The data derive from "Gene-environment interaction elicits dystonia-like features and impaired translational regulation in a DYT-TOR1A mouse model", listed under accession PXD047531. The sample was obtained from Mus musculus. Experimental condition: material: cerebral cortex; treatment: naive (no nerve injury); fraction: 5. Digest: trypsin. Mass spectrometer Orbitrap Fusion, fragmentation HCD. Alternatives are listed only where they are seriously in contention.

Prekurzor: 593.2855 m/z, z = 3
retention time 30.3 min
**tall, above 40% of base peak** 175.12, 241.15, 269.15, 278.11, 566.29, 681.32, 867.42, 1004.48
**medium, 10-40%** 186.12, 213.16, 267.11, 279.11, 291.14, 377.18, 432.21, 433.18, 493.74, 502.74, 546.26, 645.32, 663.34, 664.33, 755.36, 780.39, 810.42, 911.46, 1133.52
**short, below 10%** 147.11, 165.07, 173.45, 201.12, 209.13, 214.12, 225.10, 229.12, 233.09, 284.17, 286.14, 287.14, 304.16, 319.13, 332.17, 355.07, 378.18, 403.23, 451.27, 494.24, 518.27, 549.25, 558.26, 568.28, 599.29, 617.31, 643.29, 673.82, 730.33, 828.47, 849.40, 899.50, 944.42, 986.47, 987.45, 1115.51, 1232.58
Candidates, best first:
1) (+26.02)-IEYNVEHSVDYVER (strong, 90%)
Backbone bonds with an ion: 12 of 13
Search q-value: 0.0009
Protein match: Syntaxin-1B (Stx1b, P61264)
Residues the ladder does not order: I1-E2
Assignments: 175.12: y1; 186.12: int. NV-CO; 201.12: int. VE-CO; 214.12: int. NV; 225.10: int. HS; 229.12: int. VE; 241.15: a2; 267.11: int. EH; 269.15: b2; 278.11: int. YN; 287.14: y2-NH3; 304.16: y2; 377.18: int. YNV; 403.23: y3; 432.21: b3; 493.74: y8-H2O^2; 494.24: y8-NH3^2; 502.74: y8^2; 546.26: b4; 558.26: y9-H2O^2; 566.29: y4; 645.32: b5; 673.82: y11^2; 681.32: y5; 755.36: y12^2; 780.39: y6; 849.40: y7-H2O; 867.42: y7; 986.47: y8-H2O; 987.45: y8-NH3; 1004.48: y8; 1115.51: y9-H2O; 1133.52: y9; 1232.58: y10